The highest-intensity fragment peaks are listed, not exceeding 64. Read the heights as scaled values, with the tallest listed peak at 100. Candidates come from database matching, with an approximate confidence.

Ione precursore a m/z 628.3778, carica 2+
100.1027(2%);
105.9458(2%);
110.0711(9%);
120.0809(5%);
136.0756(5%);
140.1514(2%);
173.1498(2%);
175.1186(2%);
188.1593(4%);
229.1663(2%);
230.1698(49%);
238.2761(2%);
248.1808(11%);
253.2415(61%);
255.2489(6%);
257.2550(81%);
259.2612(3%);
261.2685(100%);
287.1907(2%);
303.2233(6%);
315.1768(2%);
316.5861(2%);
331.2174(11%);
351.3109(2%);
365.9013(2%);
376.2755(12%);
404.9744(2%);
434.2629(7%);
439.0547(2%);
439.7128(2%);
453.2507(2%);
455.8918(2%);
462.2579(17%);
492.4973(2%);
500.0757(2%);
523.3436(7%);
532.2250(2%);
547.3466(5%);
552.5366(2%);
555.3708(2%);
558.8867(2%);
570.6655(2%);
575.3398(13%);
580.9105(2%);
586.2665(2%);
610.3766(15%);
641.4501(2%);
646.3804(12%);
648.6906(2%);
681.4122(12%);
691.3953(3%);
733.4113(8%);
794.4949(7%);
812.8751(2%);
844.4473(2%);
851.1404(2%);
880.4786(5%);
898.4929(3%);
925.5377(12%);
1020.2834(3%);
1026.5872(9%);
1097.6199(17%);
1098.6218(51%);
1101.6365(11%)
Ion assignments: 120.08 -> imm. F; 230.17 -> tag ion; 376.28 -> y1; 434.26 -> a2; 462.26 -> b2; 523.34 -> y2; 547.35 -> a3; 575.34 -> b3; 610.38 -> y3; 646.38 -> b4; 681.41 -> y4; 733.41 -> b5; 794.49 -> y5; 880.48 -> b6
ID: (+229.16)-MTLASFK(+229.16), tentative, 60%; else (+229.16)-TMLASFK(+229.16), speculative, 35%

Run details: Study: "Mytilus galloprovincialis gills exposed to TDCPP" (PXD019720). This sample is of Mytilus galloprovincialis origin. The sample: run type: fraction series; material: gills; mixed conditions: control, solvent control (acetone) and TDCPP 10 µg/L at 7 and 28 days; extract: high pH reversed-phase peptide fraction; fraction: fraction 8. The enzyme used for digestion was trypsin. Spectra from LTQ Orbitrap Elite.